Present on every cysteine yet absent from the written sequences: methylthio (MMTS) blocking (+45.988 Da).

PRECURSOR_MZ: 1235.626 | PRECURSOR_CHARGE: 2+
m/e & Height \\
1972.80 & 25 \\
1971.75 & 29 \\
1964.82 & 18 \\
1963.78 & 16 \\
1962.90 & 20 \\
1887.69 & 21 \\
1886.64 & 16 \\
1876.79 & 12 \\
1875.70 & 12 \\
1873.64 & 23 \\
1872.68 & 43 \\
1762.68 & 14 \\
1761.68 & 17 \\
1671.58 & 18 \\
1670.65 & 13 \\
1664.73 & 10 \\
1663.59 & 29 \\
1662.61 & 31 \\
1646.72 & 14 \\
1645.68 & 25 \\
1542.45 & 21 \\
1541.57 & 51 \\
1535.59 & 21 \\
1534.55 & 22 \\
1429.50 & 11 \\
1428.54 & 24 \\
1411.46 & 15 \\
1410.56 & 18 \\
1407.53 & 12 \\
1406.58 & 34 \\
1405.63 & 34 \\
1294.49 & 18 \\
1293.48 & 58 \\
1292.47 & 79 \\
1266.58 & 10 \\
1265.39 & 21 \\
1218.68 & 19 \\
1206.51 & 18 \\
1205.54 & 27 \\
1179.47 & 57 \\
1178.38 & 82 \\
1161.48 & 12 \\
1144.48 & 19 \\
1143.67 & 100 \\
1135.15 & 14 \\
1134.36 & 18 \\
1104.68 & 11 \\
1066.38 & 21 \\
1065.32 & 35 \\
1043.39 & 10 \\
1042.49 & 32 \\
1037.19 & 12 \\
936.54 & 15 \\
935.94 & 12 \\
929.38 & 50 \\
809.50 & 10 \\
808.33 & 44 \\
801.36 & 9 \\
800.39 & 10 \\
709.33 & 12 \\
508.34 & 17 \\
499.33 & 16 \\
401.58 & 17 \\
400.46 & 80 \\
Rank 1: ALHGESNVQEISYIESDVVPGVK 0.99
PTMs: none
Chemical formula: C108H172N28O38
Calculated mass: 2469.2387 Da
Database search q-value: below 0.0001
Protein match: Malate dehydrogenase (BEMITA_LOCUS7551, A0A7S5HG64)
Measured neutral mass: 2469.237 Da
Order taken from the database: A1-L2, H3-E5, S16-D17, V19-K23
Ions assigned: 499.33 y5; 800.39 y8; 808.33 b8; 809.50 b8 13C; 929.38 y9; 1042.49 y10; 1043.39 y10 13C; 1065.32 b10; 1066.38 b10 13C; 1134.36 y21-H2O++; 1143.67 y21++; 1161.48 b11-NH3; 1178.38 b11; 1179.47 b11 13C; 1205.54 y11; 1206.51 y11 13C; 1265.39 b12; 1266.58 b12 13C; 1292.47 y12; 1293.48 y12 13C; 1405.63 y13; 1406.58 y13 13C; 1410.56 b13-H2O; 1428.54 b13; 1429.50 b13 13C; 1534.55 y14; 1535.59 y14 13C; 1541.57 b14; 1542.45 b14 13C; 1645.68 y15-NH3; 1646.72 y15-NH3 13C; 1662.61 y15; 1663.59 y15 13C; 1670.65 b15; 1761.68 y16; 1762.68 y16 13C; 1872.68 b17; 1873.64 b17 13C; 1875.70 y17; 1876.79 y17 13C; 1962.90 y18; 1963.78 y18 13C; 1971.75 b18; 1972.80 b18 13C

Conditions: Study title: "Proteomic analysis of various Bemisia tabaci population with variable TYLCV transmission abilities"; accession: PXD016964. Sample species: Bemisia tabaci. Recorded for this sample: material: whole adult insects; medium: cotton seedlings. Proteolysis: trypsin. Instrument for these spectra: LTQ Orbitrap Velos. Fragment tolerance: 0.5 m/z.